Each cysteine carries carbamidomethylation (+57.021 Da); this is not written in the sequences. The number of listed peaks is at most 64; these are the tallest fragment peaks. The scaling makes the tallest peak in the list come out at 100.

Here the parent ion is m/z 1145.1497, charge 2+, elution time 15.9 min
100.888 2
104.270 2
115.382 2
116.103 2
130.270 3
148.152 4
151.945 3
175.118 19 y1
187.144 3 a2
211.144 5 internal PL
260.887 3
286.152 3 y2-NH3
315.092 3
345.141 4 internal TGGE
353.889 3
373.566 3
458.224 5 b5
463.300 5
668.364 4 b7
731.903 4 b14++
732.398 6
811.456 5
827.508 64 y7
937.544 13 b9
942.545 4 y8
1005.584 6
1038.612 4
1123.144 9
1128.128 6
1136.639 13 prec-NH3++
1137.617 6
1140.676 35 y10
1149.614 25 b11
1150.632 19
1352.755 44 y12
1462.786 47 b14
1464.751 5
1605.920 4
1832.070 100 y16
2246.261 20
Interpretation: LTGGEPLIRPDVVDIVAQLQR
Chance of being right: 90%
Molecular formula: C101H173N29O31
Precursor mass error: -0.2 ppm
Bond coverage: 7 of 20
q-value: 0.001
Precursor neutral mass: 2288.285 Da

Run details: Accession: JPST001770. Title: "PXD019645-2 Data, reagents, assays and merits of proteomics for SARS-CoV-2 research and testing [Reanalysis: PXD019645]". The proteins underwent trypsin digestion. Note that the instrument was Orbitrap Fusion Lumos.